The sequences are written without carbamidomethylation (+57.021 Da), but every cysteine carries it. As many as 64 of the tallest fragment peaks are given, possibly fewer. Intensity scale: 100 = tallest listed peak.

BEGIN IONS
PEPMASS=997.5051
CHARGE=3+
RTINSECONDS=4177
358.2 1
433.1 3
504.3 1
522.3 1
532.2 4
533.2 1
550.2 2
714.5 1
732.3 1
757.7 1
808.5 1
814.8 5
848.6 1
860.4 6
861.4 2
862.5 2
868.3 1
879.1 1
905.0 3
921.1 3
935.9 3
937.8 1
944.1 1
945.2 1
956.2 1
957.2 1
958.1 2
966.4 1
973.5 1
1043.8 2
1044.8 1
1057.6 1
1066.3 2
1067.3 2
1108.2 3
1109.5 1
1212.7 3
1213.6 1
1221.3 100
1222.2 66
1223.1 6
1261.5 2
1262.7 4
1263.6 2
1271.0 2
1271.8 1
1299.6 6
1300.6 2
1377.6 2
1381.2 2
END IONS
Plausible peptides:
* ETYGVPEELTDDEVRNGIIPLFVEGAK (very likely, 90%)
Mods: none
Theoretical neutral mass: 2989.4920 Da
Mass error: +0.5 ppm
Protein: Prostaglandin F2alpha synthase (TCDM_00059, V5BT91)
Observed mass: 2989.493 Da
Order taken from the database: E1-T2, G4-V5, P6-E7, L9-I19, P20-K27
Interpreted peaks:
m/z 860.4: y8
m/z 1043.8: y19^2
m/z 1108.2: y20^2 +E
m/z 1221.3: y22^2 +PE
m/z 814.8: y22^3
m/z 1299.6: y24^2 +GV
m/z 921.1: y25^3 +Y
m/z 550.2: b5
m/z 433.1: b4-H2O
m/z 532.2: b5-H2O
m/z 533.2: b5-H2O+i
m/z 861.4: y8+i

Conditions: Organism(s): Trypanosoma cruzi Dm28c. Sample conditions: strain: Dm28c; genotype: wild type. Enzymatic digestion was performed using trypsin. Instrument of acquisition: LTQ Orbitrap XL ETD. The fragment scans are low resolution (about ±0.5 m/z).